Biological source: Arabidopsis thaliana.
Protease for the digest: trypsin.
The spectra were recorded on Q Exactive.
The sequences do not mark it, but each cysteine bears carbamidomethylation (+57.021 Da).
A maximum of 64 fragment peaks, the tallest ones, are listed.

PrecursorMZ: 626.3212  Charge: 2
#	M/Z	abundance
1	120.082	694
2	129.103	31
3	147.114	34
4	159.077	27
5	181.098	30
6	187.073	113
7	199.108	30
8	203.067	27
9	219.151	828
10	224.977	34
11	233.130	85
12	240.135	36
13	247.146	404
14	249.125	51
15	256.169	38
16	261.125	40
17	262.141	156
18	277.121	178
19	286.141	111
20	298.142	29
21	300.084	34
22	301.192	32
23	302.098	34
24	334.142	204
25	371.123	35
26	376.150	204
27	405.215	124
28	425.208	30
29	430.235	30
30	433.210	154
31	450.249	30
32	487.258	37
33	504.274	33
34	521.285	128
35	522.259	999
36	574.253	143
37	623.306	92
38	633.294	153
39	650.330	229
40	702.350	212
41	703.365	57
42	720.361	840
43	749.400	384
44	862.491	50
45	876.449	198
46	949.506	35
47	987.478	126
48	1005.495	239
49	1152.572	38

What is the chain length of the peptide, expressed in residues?
The peptide has 11 residues.

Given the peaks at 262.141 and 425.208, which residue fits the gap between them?
A gap of 163.067 fits tyrosine (Y), residue mass 163.063.

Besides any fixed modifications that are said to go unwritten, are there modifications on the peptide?
No.

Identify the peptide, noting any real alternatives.
VFEGVPTPYDK, 99%

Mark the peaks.
120.08 (Imm-F), 129.10 (y1-18), 147.11 (y1), 159.08 (EG-28 internal), 181.10 (PT-18 internal), 187.07 (EG internal), 199.11 (PT internal), 219.15 (a2), 233.13 (PY-28 internal), 247.15 (b2), 249.13 (FE-28 internal), 261.13 (PY internal), 262.14 (y2), 277.12 (FE internal), 286.14 (EGV internal), 334.14 (FEG internal), 376.15 (PYD internal), 405.22 (a4), 425.21 (y3), 433.21 (b4), 522.26 (y4), 574.25 (PTPYD internal), 623.31 (y5), 702.35 (y6-18), 720.36 (y6), 876.45 (y8), 987.48 (y9-18), 1005.50 (y9), 1152.57 (y10)